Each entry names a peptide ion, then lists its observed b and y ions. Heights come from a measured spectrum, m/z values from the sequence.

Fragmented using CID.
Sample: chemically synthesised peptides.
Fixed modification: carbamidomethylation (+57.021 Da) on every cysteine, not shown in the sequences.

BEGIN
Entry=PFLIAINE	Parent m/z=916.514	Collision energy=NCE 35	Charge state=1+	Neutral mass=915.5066
                m/z  relative abundance               label
===========================================================
            358.213                  24                  b3
            375.187                   2                  y3
            446.225                   4                  y4
            471.297                  29                  b4
            542.334                  94                  b5
            559.309                   5                  y5
            655.418                 100                  b6
            672.393                   6                  y6
            769.461                  30                  b7
            819.461                   3                  y7
END

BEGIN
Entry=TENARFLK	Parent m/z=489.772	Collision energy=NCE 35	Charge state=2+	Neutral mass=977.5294
                m/z  relative abundance               label
===========================================================
            147.113                  12                  y1
            231.098                  34                  b2
            260.197                   7                  y2
            286.643                   1                b5²⁺
            317.705                   2                y5²⁺
            345.140                   6                  b3
            360.177                   5                b6²⁺
            374.727                  81                y6²⁺
            407.265                  20                  y3
            416.178                   9                  b4
            416.719                   7                b7²⁺
            439.248                  20                y7²⁺
            563.366                  10                  y4
            572.279                  16                  b5
            634.404                  19                  y5
            719.347                  21                  b6
            748.446                 100                  y6
            832.431                  99                  b7
            877.489                   3                  y7
END

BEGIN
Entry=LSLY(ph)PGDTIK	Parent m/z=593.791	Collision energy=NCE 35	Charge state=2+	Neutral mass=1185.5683
                m/z  relative abundance               label
===========================================================
            201.123                   3                  b2
            314.207                   2                  b3
            361.245                   5                  y3
            476.271                   1                  y4
            493.733                  68                y8²⁺
            533.293                   2                  y5
            537.249                  33                y9²⁺
            557.237                  64                  b4
            630.346                 100                  y6
            826.338                   3                  b7
            873.375                  25                  y7
            927.386                   1                  b8
            986.459                  16                  y8
           1040.470                   2                  b9
           1073.491                   4                  y9
END

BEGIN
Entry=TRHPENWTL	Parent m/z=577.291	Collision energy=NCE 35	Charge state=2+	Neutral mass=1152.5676
                m/z  relative abundance               label
===========================================================
            233.150                  10                  y2
            258.156                  15                  b2
            368.180                   6                b6²⁺
            395.215                  27                  b3
            419.229                   4                  y3
            461.220                  57                b7²⁺
            492.268                   2                  b4
            511.744                 100                b8²⁺
            526.767                   3                y8²⁺
            533.272                   5                  y4
            621.310                  18                  b5
            735.353                  18                  b6
            759.367                  31                  y6
            896.426                  14                  y7
            921.433                  21                  b7
           1022.480                   1                  b8
END

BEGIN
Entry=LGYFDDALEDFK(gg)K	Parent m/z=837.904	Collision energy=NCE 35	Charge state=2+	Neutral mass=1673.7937
                m/z  relative abundance               label
===========================================================
            334.176                  12                  b3
            389.251                  11                  y2
            481.245                   3                  b4
            482.759                   5                y7²⁺
            536.319                  33                  y3
            540.272                   2                y8²⁺
            596.271                  15                  b5
            597.786                   4                y9²⁺
            651.346                  56                  y4
            671.320                  20               y10²⁺
            711.298                  13                  b6
            752.851                  45               y11²⁺
            764.851                  11               b12²⁺
            780.389                 100                  y5
            781.362                  45               y12²⁺
            782.336                  20                  b7
            893.473                  58                  y6
            895.420                  15                  b8
            964.510                  46                  y7
           1024.462                  11                  b9
           1079.537                  49                  y8
           1139.489                  16                 b10
           1194.564                  58                  y9
           1286.558                   4                 b11
           1341.632                  30                 y10
           1504.695                   1                 y11
           1528.695                  18                 b12
           1561.717                   1                 y12
END

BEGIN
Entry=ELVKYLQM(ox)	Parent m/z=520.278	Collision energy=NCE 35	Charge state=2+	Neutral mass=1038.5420
                m/z  relative abundance               label
===========================================================
            166.053                  30                  y1
            235.652                   2                b4²⁺
            243.134                  14                  b2
            294.112                  57                  y2
            342.202                   8                  b3
            399.215                  13                y6²⁺
            407.196                  20                  y3
            437.755                   8                b7²⁺
            455.757                   8                y7²⁺
            470.297                  13                  b4
            570.259                  51                  y4
            633.361                   6                  b5
            698.354                 100                  y5
            746.445                  18                  b6
            797.423                  33                  y6
            874.503                  26                  b7
END

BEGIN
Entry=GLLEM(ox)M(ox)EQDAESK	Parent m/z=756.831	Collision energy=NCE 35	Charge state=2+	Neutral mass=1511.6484
                m/z  relative abundance               label
===========================================================
            234.145                  11                  y2
            284.197                   6                  b3
            363.187                  12                  y3
            413.239                   6                  b4
            434.225                  22                  y4
            477.198                   3                y8²⁺
            549.251                  28                  y5
            550.715                  14                y9²⁺
            560.275                   5                  b5
            615.237                  25               y10²⁺
            671.779                 100               y11²⁺
            677.310                  16                  y6
            707.310                  13                  b6
            728.321                   7               y12²⁺
            806.353                  22                  y7
            836.353                   9                  b7
            953.388                  30                  y8
            964.411                  20                  b8
           1079.438                  20                  b9
           1100.423                  47                  y9
           1150.475                  19                 b10
           1229.466                  26                 y10
           1279.518                  38                 b11
           1342.550                   4                 y11
           1366.550                   9                 b12
END

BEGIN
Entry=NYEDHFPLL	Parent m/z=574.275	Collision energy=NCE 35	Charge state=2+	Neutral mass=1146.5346
                m/z  relative abundance               label
===========================================================
            245.186                   5                  y2
            278.114                  17                  b2
            342.239                  13                  y3
            407.156                   7                  b3
            435.721                   1                y7²⁺
            452.185                  24                b7²⁺
            489.307                   5                  y4
            508.727                 100                b8²⁺
            517.253                  14                y8²⁺
            522.183                   4                  b4
            626.366                   3                  y5
            659.242                   5                  b5
            741.393                  13                  y6
            806.310                  23                  b6
            870.436                  52                  y7
            903.363                   8                  b7
           1016.447                  40                  b8
           1033.499                   1                  y8
END

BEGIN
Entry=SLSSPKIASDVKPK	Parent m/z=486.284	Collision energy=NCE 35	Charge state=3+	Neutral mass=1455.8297
                m/z  relative abundance               label
===========================================================
            201.123                   7                  b2
            244.166                   1                  y2
            337.198                   3                y6²⁺
            372.261                   2                  y3
            471.329                   3                  y4
            541.832                   7               y10²⁺
            585.348                   8               y11²⁺
            586.356                   3                  y5
            628.864                 100               y12²⁺
            673.388                   3                  y6
            713.419                   1                  b7
            784.456                   1                  b8
END

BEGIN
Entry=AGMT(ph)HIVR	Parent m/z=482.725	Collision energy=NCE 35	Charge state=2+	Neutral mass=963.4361
                m/z  relative abundance               label
===========================================================
            175.119                  48                  y1
            260.106                   3                  b3
            262.669                   7                y4²⁺
            274.187                  65                  y2
            346.135                   3                b6²⁺
            353.176                   9                y5²⁺
            387.271                  57                  y3
            395.669                   2                b7²⁺
            418.696                 100                y6²⁺
            441.120                  19                  b4
            447.207                  66                y7²⁺
            524.330                  60                  y4
            578.179                  15                  b5
            691.263                  34                  b6
            705.344                   9                  y5
            790.332                  48                  b7
            836.385                   6                  y6
            893.406                   1                  y7
END

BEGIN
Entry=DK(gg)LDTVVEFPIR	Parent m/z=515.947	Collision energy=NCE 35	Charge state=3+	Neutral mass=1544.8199
                m/z  relative abundance               label
===========================================================
            175.119                  10                  y1
            193.132                   7                y3²⁺
            266.666                  11                y4²⁺
            288.203                   5                  y2
            331.187                  12                y5²⁺
            344.169                   1                b5²⁺
            358.172                   6                  b2
            380.721                 100                y6²⁺
            385.256                  80                  y3
            393.703                  30                b6²⁺
            430.255                   5                y7²⁺
            443.237                  66                b7²⁺
            471.256                   9                  b3
            480.779                   4                y8²⁺
            507.759                  39                b8²⁺
            532.324                  90                  y4
            538.293                   2                y9²⁺
            581.293                  33                b9²⁺
            586.283                   7                  b4
            594.835                   8               y10²⁺
            629.819                   3               b10²⁺
            661.367                  95                  y5
            686.361                   2               b11²⁺
            687.331                  14                  b5
            715.904                   3               y11²⁺
            760.435                  31                  y6
            786.399                  76                  b6
            859.504                   1                  y7
            885.468                  15                  b7
           1014.510                   6                  b8
           1161.579                   1                  b9
END

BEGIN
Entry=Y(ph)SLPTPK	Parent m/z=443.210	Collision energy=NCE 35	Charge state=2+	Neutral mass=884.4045
                m/z  relative abundance               label
===========================================================
            147.113                   3                  y1
            244.166                  77                  y2
            278.179                   2                y5²⁺
            331.069                  71                  b2
            345.213                  15                  y3
            541.206                   7                  b4
            555.350                 100                  y5
            642.382                  52                  y6
            739.306                   5                  b6
END

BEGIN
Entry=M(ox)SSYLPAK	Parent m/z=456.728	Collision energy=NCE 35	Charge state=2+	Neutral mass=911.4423
                m/z  relative abundance               label
===========================================================
            147.113                  12                  y1
            218.150                   6                  y2
            235.075                  36                  b2
            296.179                   1                y5²⁺
            315.203                 100                  y3
            322.107                   5                  b3
            339.695                   3                y6²⁺
            428.287                  57                  y4
            485.170                   3                  b4
            591.350                  35                  y5
            598.254                  22                  b5
            678.382                  56                  y6
            695.307                   2                  b6
            765.414                  20                  y7
            766.344                  11                  b7
END

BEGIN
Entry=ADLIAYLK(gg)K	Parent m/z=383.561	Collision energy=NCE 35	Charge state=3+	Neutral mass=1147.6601
                m/z  relative abundance               label
===========================================================
            147.113                   3                  y1
            187.071                  25                  b2
            251.671                   5                y3²⁺
            300.155                  11                  b3
            333.203                   8                y4²⁺
            368.721                  64                y5²⁺
            389.251                   7                  y2
            413.239                   4                  b4
            425.263                  59                y6²⁺
            481.805                 100                y7²⁺
            484.277                   6                  b5
            501.785                   1                b8²⁺
            502.335                  13                  y3
            539.319                  15                y8²⁺
            647.340                   5                  b6
            665.398                   7                  y4
            736.435                  13                  y5
END